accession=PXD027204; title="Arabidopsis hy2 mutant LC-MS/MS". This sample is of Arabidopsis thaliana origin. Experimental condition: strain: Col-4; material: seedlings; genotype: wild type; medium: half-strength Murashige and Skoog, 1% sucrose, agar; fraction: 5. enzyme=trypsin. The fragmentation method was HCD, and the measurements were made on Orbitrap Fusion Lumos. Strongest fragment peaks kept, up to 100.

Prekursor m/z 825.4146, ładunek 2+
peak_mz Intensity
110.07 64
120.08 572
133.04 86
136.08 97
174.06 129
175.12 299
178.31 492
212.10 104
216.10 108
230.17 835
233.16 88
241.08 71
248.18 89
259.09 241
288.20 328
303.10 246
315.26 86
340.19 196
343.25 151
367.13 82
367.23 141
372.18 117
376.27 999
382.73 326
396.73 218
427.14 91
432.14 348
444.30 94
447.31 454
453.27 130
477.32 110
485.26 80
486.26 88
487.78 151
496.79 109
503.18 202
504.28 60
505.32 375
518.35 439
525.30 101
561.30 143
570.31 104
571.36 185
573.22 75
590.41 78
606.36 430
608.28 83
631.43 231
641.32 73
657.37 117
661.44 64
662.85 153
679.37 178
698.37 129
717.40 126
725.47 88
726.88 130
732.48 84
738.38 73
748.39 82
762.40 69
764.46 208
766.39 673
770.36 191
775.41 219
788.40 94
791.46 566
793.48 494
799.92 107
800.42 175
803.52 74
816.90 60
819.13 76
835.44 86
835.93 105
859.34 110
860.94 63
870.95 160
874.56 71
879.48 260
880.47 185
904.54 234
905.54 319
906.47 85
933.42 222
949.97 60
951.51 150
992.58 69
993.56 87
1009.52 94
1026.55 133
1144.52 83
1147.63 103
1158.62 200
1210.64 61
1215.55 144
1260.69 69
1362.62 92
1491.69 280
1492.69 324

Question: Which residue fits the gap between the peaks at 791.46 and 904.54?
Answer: The difference is 113.08, which corresponds to leucine or isoleucine (L/I), residue mass 113.08.

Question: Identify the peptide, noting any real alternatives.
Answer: [Acetyl]-MEEADQLC[Carbamidomethyl]LAAK[TMT6plex] - 90%

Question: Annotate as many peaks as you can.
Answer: 376.27 y1, 230.17 whole tag, 791.46 y5, 447.31 y2, 518.35 y3, 432.14 b3, 303.10 b2, 904.54 y6, 631.43 y4, 503.18 b4, 174.06 b1, 859.34 b7, 1147.63 y8, 133.04 imm C(cam)

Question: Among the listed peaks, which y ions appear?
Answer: y1, y2, y3, y4, y5, y6 and y8.

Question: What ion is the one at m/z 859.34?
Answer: You are looking at b7 at m/z 859.34, which corresponds to the first 7 residues (MEEADQL), charge 1+.

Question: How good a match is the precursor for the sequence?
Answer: That is an error of +8.7 ppm, since the calculated m/z is 825.4074.

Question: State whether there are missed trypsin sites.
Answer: There are none.